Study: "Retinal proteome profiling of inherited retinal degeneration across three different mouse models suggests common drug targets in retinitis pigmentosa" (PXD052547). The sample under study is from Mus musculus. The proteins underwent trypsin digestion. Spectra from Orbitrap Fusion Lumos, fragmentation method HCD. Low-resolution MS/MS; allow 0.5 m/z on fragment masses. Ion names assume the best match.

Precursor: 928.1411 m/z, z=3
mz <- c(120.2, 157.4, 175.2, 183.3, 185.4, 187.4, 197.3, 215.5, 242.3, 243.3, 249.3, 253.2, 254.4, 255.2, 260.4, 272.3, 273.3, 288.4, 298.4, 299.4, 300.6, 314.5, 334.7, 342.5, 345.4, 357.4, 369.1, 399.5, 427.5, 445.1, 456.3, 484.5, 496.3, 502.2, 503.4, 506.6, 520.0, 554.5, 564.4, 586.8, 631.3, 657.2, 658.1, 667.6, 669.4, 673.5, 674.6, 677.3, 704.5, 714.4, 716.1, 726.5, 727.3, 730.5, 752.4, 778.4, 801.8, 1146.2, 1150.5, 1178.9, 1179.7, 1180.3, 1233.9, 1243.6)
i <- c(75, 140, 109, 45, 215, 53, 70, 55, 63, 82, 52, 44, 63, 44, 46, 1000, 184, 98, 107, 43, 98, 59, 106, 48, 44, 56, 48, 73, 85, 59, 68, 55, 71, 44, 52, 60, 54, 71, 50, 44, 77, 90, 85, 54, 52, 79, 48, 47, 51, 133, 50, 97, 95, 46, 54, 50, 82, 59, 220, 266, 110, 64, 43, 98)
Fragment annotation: -
Assignment: no reliable match
Precursor neutral mass: 2781.401 Da